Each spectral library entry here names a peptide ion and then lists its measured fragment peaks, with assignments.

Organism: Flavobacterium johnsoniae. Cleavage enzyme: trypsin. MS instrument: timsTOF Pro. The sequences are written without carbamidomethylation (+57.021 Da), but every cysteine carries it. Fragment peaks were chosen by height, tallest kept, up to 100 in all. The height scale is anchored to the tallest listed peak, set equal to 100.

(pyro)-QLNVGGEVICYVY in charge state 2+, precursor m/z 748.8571
(1152.7299, 10%),
(1114.4989, 7%),
(1053.4928, 19%) b10,
(1042.5002, 4%),
(979.4709, 4%),
(962.5010, 15%),
(953.4399, 5%),
(927.4363, 5%) y7-H2O,
(910.4962, 8%),
(894.4799, 19%),
(893.4991, 12%),
(880.4266, 4%),
(878.4449, 5%),
(878.4043, 35%),
(877.4221, 11%),
(853.4275, 4%),
(850.4232, 6%),
(831.3992, 5%),
(822.3989, 12%),
(795.3672, 6%),
(793.3945, 4%),
(787.4068, 5%),
(783.3906, 4%),
(780.3903, 77%) b8,
(780.3627, 17%),
(779.3428, 37%),
(779.3242, 8%),
(767.3365, 6%),
(765.3283, 13%),
(763.3807, 4%),
(745.3838, 9%),
(718.3792, 6%),
(717.3058, 8%),
(710.3716, 7%),
(704.3282, 7%),
(689.3220, 6%),
(688.3287, 6%),
(682.3408, 10%),
(681.3175, 73%) b7,
(681.2884, 8%),
(680.2679, 8%),
(674.2965, 6%),
(671.9794, 5%),
(666.2546, 15%),
(664.2926, 7%) b7-NH3,
(660.3438, 4%),
(654.3229, 8%),
(649.2131, 6%),
(620.3146, 5%),
(616.2762, 13%),
(609.7783, 8%),
(607.2509, 4%),
(605.2858, 4%),
(604.2383, 8%) y4,
(600.2862, 6%),
(588.2809, 7%),
(576.2487, 7%),
(559.2573, 15%),
(555.3052, 9%),
(552.2781, 8%) b6,
(536.2456, 6%),
(536.1209, 8%),
(522.2390, 4%),
(514.2292, 5%),
(507.2535, 32%),
(503.1933, 4%),
(495.2531, 20%) b5,
(493.2262, 7%),
(481.1889, 4%),
(470.2509, 5%),
(447.7432, 7%),
(445.2442, 24%),
(442.2383, 9%),
(438.2325, 49%) b4,
(437.1878, 4%),
(429.2116, 8%),
(424.1780, 6%),
(423.2914, 7%),
(415.7571, 6%),
(414.4698, 4%),
(410.2404, 96%) a4,
(401.2276, 5%),
(393.2132, 12%),
(389.1432, 8%),
(377.0960, 6%),
(373.1847, 15%),
(353.1442, 6%),
(343.1548, 8%),
(341.1748, 8%),
(341.1280, 8%),
(339.1643, 100%) b3,
(325.1006, 7%),
(324.1020, 6%),
(311.1715, 9%) a3,
(297.1078, 9%),
(294.1455, 6%),
(291.1441, 13%),
(281.1452, 7%) y2,
(274.1198, 17%),
(225.1246, 5%) b2
How sure: firm, 99%

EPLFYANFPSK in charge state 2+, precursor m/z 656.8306
(1312.6494, 57%) precursor,
(1270.6306, 7%),
(1214.6521, 7%),
(1101.6145, 16%),
(1088.5736, 7%),
(1086.5576, 18%) y9,
(1056.5872, 8%),
(1033.4906, 7%),
(1012.5580, 7%),
(974.4931, 10%),
(973.4740, 14%) y8,
(964.4385, 9%),
(948.4200, 12%),
(941.5224, 7%),
(937.3928, 13%),
(902.5269, 10%),
(901.5354, 10%),
(900.4802, 12%),
(896.4600, 7%),
(882.4999, 11%),
(876.4523, 22%),
(868.4300, 9%),
(863.3929, 8%),
(844.4240, 13%),
(841.9293, 13%),
(826.4030, 100%) y7,
(821.4663, 6%),
(817.4546, 6%),
(810.3170, 7%),
(809.3886, 10%),
(808.3888, 6%) y7-H2O,
(802.4668, 14%),
(796.3723, 9%),
(792.4160, 18%),
(770.9090, 19%),
(765.8721, 9%),
(759.3215, 7%),
(748.3871, 9%),
(743.3823, 24%),
(735.4348, 9%),
(731.3823, 6%),
(716.8605, 8%),
(708.3767, 9%),
(702.6691, 11%),
(700.3624, 8%),
(693.0354, 8%),
(691.7063, 11%),
(681.3214, 9%),
(671.3228, 11%),
(668.3228, 7%),
(663.3443, 68%) y6,
(650.3392, 7%),
(648.3620, 10%),
(647.8258, 8%) precursor-H2O^2+,
(642.2959, 7%),
(640.4024, 9%),
(639.3976, 6%),
(633.3169, 25%),
(632.2982, 10%),
(625.8166, 9%),
(622.2854, 23%),
(617.2972, 24%),
(609.3168, 9%),
(605.2936, 8%),
(599.9487, 13%),
(592.3138, 25%) internal-PLFYA,
(588.5574, 14%),
(583.3062, 8%) y10-H2O^2+,
(574.3116, 11%),
(568.3503, 9%),
(547.2249, 10%),
(546.2993, 6%),
(545.3115, 9%),
(542.7889, 8%),
(539.7789, 8%),
(539.2603, 9%),
(506.7659, 8%),
(490.2555, 15%),
(484.2574, 16%),
(478.2637, 29%) y4,
(477.1946, 15%),
(472.3032, 10%),
(469.2409, 31%) b4-H2O,
(468.2237, 10%),
(463.2003, 6%),
(441.2501, 25%),
(431.2615, 11%),
(424.2595, 7%),
(417.2598, 9%),
(375.2011, 9%),
(372.1462, 8%),
(358.2120, 9%) internal-PLF,
(349.1531, 15%),
(331.1960, 8%) y3,
(322.1777, 9%) b3-H2O,
(320.1997, 14%),
(304.1086, 7%),
(295.1839, 7%),
(283.1027, 7%),
(233.1253, 18%)
How sure: firm, 99%

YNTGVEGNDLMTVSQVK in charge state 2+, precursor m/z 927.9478
(1854.9105, 100%),
(1837.8645, 11%),
(1579.8258, 2%),
(1466.6548, 1%),
(1323.6636, 3%),
(1322.6592, 1%),
(1321.6392, 5%),
(1320.6443, 1%) y12,
(1295.4456, 2%),
(1196.5248, 2%),
(1195.5226, 2%),
(1191.6113, 5%) y11,
(1190.5072, 2%),
(1174.5796, 2%) y11-NH3,
(1138.5854, 1%),
(1135.5846, 2%),
(1109.6196, 2%),
(1101.4955, 2%),
(1067.4757, 1%),
(1022.5426, 3%),
(978.4156, 2%),
(964.4337, 2%),
(950.3278, 1%),
(949.5079, 2%),
(949.3829, 3%),
(937.4745, 2%),
(929.9504, 2%),
(921.4229, 2%),
(918.9492, 6%) precursor-H2O^2+,
(910.4341, 2%),
(898.0680, 3%),
(897.9256, 3%),
(881.4794, 2%),
(870.9658, 3%),
(835.3569, 2%) b8,
(834.3743, 1%),
(824.3781, 2%),
(801.3492, 3%),
(792.4256, 3%) y7,
(790.8987, 4%),
(789.3943, 4%) y15^2+,
(766.3060, 3%),
(764.8164, 2%),
(721.3107, 2%) b7,
(673.2772, 2%),
(670.2811, 2%),
(664.3008, 1%) b6,
(662.3676, 2%),
(661.4062, 1%),
(661.3858, 5%) y6,
(658.2742, 1%),
(649.3139, 2%),
(648.2733, 2%),
(647.2577, 2%) b6-NH3,
(646.2863, 5%) b6-H2O,
(629.2598, 1%),
(619.2620, 2%),
(604.3162, 2%),
(603.2383, 2%),
(601.2565, 2%),
(545.2302, 1%),
(539.2604, 2%),
(535.2521, 5%) b5,
(532.2196, 4%),
(517.2418, 5%) b5-H2O,
(507.2518, 3%) a5,
(489.2498, 2%),
(482.2315, 2%),
(474.1944, 2%),
(461.2708, 7%) y4,
(436.1852, 2%) b4,
(419.1542, 2%) b4-NH3,
(418.1744, 4%) b4-H2O,
(379.1591, 2%) b3,
(355.1556, 1%),
(351.1621, 1%) a3,
(294.1401, 2%),
(256.0918, 1%),
(201.0954, 2%)
How sure: firm, 99%

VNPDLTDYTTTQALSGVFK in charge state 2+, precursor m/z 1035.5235
(2072.0439, 37%),
(2052.0222, 23%),
(1970.9695, 8%) y18,
(1859.9359, 5%),
(1856.9349, 100%) y17,
(1838.9189, 6%) y17-H2O,
(1534.7571, 2%),
(1531.7748, 2%) y14,
(1531.7498, 4%),
(1432.7430, 1%),
(1349.6260, 2%) b12,
(1320.6327, 1%),
(1316.6914, 2%),
(1244.6587, 1%),
(1222.5845, 1%),
(1204.5516, 1%) b11-NH3,
(1203.5571, 1%) b11-H2O,
(1161.5367, 1%),
(1153.6276, 8%) y11 iso1,
(1152.6239, 6%) y11,
(1136.4866, 2%),
(1120.5027, 3%) b10,
(1105.4458, 1%),
(1103.5092, 1%),
(1085.4778, 2%),
(1051.5789, 5%) y10,
(1038.0266, 5%),
(1037.8483, 3%),
(1031.5520, 2%),
(1031.0435, 1%),
(1030.0928, 2%),
(1020.4967, 3%),
(1019.4666, 4%) b9,
(1018.5096, 3%),
(1014.0380, 3%),
(1012.4926, 2%),
(1002.4453, 1%) b9-NH3,
(992.9771, 1%),
(991.4756, 2%) a9,
(979.4807, 2%),
(953.7234, 1%),
(950.5330, 3%) y9,
(929.4290, 1%),
(927.9571, 1%),
(922.3940, 1%),
(918.4198, 4%) b8,
(907.3946, 2%),
(901.9586, 1%),
(901.3798, 2%),
(900.4944, 2%),
(900.4042, 1%) b8-H2O,
(865.3808, 1%),
(856.9236, 2%),
(851.4902, 2%),
(850.4694, 2%),
(833.4551, 1%),
(806.3819, 1%),
(804.3688, 1%),
(792.4403, 2%),
(767.3540, 2%),
(766.3542, 2%),
(762.4446, 2%),
(755.3600, 3%) b7,
(737.3427, 1%) b7-H2O,
(727.3495, 1%),
(721.4252, 5%) y7,
(708.3093, 1%),
(705.3118, 1%) internal-PDLTDY,
(665.3133, 1%),
(651.3857, 4%),
(650.3925, 5%) y6,
(642.3279, 2%),
(640.3295, 7%) b6,
(640.3149, 1%),
(622.3117, 2%) b6-H2O,
(612.3300, 5%),
(566.2910, 2%),
(543.2467, 5%),
(542.2516, 5%),
(542.2330, 3%),
(539.2768, 9%) b5,
(537.3173, 5%),
(537.2999, 4%) y5,
(525.2396, 2%),
(524.2384, 2%),
(522.2521, 12%) b5-NH3,
(511.2873, 2%) a5,
(495.2574, 1%),
(455.2869, 1%),
(452.2746, 2%),
(450.2731, 1%) y4,
(440.2192, 1%),
(432.2585, 1%) y4-H2O,
(427.2142, 3%),
(411.2202, 2%),
(409.2157, 3%),
(378.1576, 1%),
(327.1308, 2%) internal-NPD,
(326.1721, 2%) internal-PDL,
(295.6602, 1%)
How sure: firm, 99%